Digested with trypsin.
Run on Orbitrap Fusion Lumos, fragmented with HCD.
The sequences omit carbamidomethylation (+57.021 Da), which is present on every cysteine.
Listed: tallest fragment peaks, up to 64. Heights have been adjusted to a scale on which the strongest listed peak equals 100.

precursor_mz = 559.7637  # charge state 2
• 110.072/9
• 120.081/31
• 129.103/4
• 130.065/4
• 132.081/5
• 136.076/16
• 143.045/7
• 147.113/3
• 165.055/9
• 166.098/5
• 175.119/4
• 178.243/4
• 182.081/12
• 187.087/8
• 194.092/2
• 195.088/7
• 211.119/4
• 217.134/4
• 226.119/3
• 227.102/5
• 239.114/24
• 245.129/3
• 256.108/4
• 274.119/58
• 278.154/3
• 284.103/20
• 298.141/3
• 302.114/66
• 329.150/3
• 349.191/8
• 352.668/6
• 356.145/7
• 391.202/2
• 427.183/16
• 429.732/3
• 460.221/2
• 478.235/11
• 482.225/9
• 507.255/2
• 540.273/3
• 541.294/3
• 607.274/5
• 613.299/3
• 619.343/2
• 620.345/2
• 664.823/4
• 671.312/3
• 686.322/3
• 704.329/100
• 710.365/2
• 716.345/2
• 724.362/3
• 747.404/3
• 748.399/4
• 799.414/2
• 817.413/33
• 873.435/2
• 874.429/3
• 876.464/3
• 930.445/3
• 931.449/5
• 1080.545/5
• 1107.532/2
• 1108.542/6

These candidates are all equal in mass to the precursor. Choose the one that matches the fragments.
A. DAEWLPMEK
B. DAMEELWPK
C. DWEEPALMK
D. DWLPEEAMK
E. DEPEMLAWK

Answer: D

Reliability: 0.99
Marked peaks: 147.113: y1; 278.154: y2; 349.191: y3; 478.235: y4; 607.274: y5; 704.329: y6; 352.668: y6^2; 817.413: y7; 302.114: b2; 129.103: y1-H2O; 460.221: y4-H2O; 686.322: y6-H2O; 284.103: b2-H2O; 274.119: a2; 227.102: int(PE); 356.145: int(PEE); 427.183: int(PEEA)